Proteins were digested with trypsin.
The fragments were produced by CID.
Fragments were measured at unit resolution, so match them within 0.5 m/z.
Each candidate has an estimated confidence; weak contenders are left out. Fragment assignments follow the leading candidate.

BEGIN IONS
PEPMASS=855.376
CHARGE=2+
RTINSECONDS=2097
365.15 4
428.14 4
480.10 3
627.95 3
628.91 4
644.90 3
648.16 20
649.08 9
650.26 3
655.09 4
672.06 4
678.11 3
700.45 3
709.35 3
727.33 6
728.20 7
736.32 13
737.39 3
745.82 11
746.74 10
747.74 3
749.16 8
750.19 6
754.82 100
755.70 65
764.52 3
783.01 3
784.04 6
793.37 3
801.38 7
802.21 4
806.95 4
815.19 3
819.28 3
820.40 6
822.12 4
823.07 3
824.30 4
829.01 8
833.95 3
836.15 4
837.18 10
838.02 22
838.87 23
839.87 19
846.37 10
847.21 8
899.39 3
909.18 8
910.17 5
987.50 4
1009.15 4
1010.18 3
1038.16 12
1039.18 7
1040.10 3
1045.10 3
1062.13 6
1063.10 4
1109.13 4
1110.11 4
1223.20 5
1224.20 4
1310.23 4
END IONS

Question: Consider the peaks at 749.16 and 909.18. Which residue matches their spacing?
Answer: Delta = 160.02; match: cysteine (C) with carbamidomethylation (residue mass 160.03).

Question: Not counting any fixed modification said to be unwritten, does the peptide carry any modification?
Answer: Yes. Mods: carbamidomethylation on C9.

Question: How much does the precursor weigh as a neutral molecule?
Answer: 1708.737 Da = 2 × (m/z − 1.00728).

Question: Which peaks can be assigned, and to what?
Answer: y3 at 365.15 | y4 at 480.10 | y6 at 648.16 | y7 at 749.16 | y8 at 909.18 | y9 at 1038.16 | y11 at 1223.20 | y12 at 1310.23 | y14^2+ at 754.82 | b7 at 672.06 | b10 at 1062.13 | y14-18^2+ at 745.82 | b7-17 at 655.09 | b8-18 at 783.01 | b8-17 at 784.04 | b10-17 at 1045.10 | prec-18^2+ at 846.37 | y6 isotope at 649.08 | y8 isotope at 910.17 | y9 isotope at 1039.18 | b10 isotope at 1063.10 | y11 isotope at 1224.20

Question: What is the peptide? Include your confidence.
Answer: SNPTSNAEC[Carbamidomethyl]TPADAFK
Estimated probability: 0.99

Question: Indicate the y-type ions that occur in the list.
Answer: y3, y4, y6, y7, y8, y9, y11, y12 and y14.